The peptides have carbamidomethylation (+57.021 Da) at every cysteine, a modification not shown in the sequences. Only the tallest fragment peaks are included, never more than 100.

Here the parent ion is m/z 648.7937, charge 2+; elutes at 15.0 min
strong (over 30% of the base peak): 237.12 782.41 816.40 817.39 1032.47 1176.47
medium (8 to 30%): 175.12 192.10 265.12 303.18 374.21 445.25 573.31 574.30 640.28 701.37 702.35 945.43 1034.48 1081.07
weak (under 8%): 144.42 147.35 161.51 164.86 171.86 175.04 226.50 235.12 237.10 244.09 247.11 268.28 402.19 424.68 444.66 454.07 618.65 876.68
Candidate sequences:
1. YTSQ(+0.98)DQQAAQR, more likely than not, 65%
2. YTSQDQQ(+0.98)AAQR, less likely, 15%
3. YTSQDQ(+0.98)QAAQR, less likely, 15%
Positional isomers that this scan does not fully resolve.
From protein: GTPase IMAP family member 2 (GIMAP2, Q9UG22)
Position in protein: 118-128
Protein's organism: Homo sapiens
Peak identities for the leading candidate: {"y1+": 175.12, "a2+": 237.12, "int. DQ": 244.09, "b2-H2O+": 247.11, "b2+": 265.12, "y2+": 303.18, "y3+": 374.21, "y4+": 445.25, "y5+": 573.31, "prec-NH3++": 640.28, "y6+": 701.37, "y7+": 816.40, "y8+": 945.43, "y9+": 1032.47}

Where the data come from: Species: Homo sapiens. Experimental condition: run type: fraction series; strain: Jurkat; material: cell lysate; extract: ubiquitinated peptides (COFRADIC enrichment); method: Q Exactive. The protease here was trypsin. Fragmentation: HCD.